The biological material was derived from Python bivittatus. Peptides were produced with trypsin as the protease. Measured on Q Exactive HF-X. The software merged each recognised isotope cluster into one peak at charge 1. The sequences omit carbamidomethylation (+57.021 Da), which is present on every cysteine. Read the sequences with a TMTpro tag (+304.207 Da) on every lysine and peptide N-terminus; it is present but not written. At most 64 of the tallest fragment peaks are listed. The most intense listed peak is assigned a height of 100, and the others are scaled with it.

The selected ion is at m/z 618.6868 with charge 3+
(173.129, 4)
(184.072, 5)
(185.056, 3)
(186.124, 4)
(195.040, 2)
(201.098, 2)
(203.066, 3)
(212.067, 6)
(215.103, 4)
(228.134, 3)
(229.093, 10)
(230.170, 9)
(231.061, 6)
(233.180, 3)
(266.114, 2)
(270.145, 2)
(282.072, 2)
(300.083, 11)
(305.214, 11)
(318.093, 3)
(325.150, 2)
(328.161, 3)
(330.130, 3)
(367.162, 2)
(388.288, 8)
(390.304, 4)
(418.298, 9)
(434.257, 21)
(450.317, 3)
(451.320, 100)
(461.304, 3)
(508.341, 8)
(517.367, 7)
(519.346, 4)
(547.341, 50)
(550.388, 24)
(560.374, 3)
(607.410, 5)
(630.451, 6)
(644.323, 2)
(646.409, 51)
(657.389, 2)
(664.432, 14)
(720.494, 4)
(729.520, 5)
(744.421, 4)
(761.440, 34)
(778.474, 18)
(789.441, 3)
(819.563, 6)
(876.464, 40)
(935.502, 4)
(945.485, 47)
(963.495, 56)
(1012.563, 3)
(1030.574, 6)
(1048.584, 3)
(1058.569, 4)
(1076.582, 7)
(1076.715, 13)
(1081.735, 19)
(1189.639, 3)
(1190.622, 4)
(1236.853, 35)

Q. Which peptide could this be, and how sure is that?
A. ELVDDSINNVK
Chance of being right: 0.99
Lower-ranked matches: -

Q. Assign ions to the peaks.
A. 185.056 is internal DS-H2O, 201.098 is internal NN-CO, 203.066 is internal DS, 215.103 is internal VD, 228.134 is internal IN, 229.093 is internal NN, 231.061 is internal DD, 300.083 is internal DDS-H2O, 305.214 is whole tag, 318.093 is internal DDS, 328.161 is internal NNV, 330.130 is internal VDD, 434.257 is b1+, 451.320 is y1+, 519.346 is a2+, 547.341 is b2+, 550.388 is y2+, 646.409 is b3+, 664.432 is y3+, 761.440 is b4+, 778.474 is y4+, 876.464 is b5+, 935.502 is a6+, 945.485 is b6-H2O+, 963.495 is b6+, 1048.584 is a7+, 1058.569 is b7-H2O+, 1076.582 is b7+, 1190.622 is b8+